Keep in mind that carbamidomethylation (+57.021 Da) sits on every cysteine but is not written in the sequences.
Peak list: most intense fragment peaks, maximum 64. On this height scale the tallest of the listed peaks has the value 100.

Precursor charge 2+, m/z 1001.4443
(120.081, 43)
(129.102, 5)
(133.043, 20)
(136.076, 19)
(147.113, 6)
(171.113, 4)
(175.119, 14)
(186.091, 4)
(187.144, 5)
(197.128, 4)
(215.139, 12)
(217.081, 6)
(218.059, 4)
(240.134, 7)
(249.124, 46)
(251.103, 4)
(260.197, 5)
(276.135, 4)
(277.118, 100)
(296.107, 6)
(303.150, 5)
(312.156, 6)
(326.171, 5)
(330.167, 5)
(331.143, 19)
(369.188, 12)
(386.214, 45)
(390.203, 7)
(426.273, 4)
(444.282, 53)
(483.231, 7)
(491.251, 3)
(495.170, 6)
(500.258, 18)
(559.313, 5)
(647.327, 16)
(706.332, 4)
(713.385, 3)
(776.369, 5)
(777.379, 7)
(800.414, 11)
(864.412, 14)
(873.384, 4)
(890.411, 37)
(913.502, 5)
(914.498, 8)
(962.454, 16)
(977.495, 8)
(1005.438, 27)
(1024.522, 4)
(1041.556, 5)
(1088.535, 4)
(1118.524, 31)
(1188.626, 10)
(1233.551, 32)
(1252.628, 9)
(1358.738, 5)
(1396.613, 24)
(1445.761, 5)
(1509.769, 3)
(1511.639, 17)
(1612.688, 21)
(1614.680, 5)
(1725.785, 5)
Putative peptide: FEITDYDLDNEFNPNR
Estimated confidence: almost certain, 99%
PTMs: none; Chemical formula: C88H124N22O32; Theoretical neutral mass: 2000.8752 Da; Intensity explained: 67%; Bonds covered: 13 of 15; Measured neutral mass: 2000.874 Da; Residues the ladder does not order: F1-E2, P14-N15
Fragment ions:
* 120.081 = Imm-F
* 136.076 = Imm-Y
* 175.119 = y1
* 187.144 = internal-IT-CO
* 197.128 = internal-IT-H2O
* 215.139 = internal-IT
* 217.081 = internal-TD
* 249.124 = a2
* 277.118 = b2
* 312.156 = internal-ITD-H2O
* 330.167 = internal-ITD
* 369.188 = y3-NH3
* 386.214 = y3
* 390.203 = b3
* 483.231 = y4-NH3
* 491.251 = b4
* 495.170 = internal-TDYD
* 500.258 = y4
* 647.327 = y5
* 776.369 = y6
* 873.384 = y7-NH3
* 890.411 = y7
* 1005.438 = y8
* 1118.524 = y9
* 1233.551 = y10
* 1396.613 = y11
* 1511.639 = y12
* 1612.688 = y13
* 1725.785 = y14

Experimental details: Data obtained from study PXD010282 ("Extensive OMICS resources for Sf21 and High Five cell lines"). Species listed for the study: Spodoptera frugiperda and Trichoplusia ni. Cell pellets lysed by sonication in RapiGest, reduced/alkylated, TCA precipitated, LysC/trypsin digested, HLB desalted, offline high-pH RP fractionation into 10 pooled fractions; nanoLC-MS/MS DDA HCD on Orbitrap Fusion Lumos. Conditions of this sample: strain: Sf21; material: cells; extract: tryptic peptides, high pH reversed-phase prefractionated; method: MaxQuant Andromeda peak list, HCD FTMS. The peptides result from digestion with trypsin. Note that fragments of known charge are reported as if singly charged.